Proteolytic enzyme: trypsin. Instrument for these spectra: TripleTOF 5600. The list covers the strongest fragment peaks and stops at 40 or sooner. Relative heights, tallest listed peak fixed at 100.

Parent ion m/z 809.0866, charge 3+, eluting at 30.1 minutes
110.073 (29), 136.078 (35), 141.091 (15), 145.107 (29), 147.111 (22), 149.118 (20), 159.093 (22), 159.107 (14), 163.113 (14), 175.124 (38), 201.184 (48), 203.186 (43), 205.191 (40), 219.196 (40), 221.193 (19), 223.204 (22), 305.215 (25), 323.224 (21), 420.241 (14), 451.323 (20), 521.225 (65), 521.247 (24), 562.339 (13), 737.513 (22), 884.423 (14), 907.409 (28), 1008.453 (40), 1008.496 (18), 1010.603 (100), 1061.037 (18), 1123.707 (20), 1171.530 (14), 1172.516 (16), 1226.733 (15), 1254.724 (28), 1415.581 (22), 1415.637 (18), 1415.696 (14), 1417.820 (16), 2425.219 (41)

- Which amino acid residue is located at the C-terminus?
  R, that is, arginine.

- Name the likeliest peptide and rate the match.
  [iTRAQ8plex]-K[iTRAQ8plex]GTDIMYTGTLDC[Carbamidomethyl]WR
Confidence: 99%

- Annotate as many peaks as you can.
  immonium Y	136.08
immonium W	159.09
cleaved tag	305.22
y3	521.23
b1	737.51
y7	907.41
y8	1008.45
b4	1010.60
b5	1123.71
y9	1171.53
a6	1226.73
b6	1254.72
y11	1415.64
b7	1417.82

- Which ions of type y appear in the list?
  y3, y7, y8, y9 and y11.

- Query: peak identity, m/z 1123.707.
  m/z 1123.707 is due to b5, that is, the first 5 residues (KGTDI), charge 1+.

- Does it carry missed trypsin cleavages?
  n = 1; after K1.